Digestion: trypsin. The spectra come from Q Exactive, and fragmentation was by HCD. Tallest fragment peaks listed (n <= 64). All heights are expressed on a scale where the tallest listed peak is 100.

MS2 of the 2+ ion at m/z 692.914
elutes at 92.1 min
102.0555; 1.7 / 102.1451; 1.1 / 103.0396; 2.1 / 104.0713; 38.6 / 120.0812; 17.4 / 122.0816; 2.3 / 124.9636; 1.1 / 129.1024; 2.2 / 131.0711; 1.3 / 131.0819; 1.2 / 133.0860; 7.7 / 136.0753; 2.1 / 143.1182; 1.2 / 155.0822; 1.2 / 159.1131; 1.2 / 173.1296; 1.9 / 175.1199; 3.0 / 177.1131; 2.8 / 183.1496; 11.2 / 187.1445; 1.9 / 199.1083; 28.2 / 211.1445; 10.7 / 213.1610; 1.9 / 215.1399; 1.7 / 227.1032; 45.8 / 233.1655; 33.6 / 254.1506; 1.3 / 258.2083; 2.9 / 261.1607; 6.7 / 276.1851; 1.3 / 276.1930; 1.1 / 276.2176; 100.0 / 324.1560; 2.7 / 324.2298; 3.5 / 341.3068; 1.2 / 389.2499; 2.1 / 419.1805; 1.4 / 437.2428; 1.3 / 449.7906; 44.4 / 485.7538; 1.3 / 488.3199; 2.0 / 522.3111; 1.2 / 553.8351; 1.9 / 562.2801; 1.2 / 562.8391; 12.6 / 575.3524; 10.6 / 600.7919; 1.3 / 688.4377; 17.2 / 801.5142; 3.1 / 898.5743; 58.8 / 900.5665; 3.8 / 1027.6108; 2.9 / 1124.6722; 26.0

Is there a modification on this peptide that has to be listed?
No reportable modification.

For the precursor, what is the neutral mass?
The expression (m/z − 1.00728) × 2 evaluates to 1383.813 Da.

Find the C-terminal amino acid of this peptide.
R, that is, arginine.

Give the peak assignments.
  175.1199 y1
  389.2499 y3
  488.3199 y4
  575.3524 y5
  688.4377 y6
  801.5142 y7
  898.5743 y8
  449.7906 y8^2
  1027.6108 y9
  1124.6722 y10
  562.8391 y10^2
  261.1607 b2
  553.8351 y10-18^2
  233.1655 a2
  183.1496 internal IP-28
  187.1445 internal IT-28
  199.1083 internal PE-28
  211.1445 internal IP
  213.1610 internal VI
  215.1399 internal IT
  227.1032 internal PE
  324.1560 internal PEP
  324.2298 internal PIL
  437.2428 internal IPEP
  102.0555 immonium E
  120.0812 immonium F

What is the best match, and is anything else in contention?
FIPEPILSVITR - firm

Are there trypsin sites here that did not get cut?
No missed sites.

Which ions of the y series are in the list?
y1, y3, y4, y5, y6, y7, y8, y9 and y10.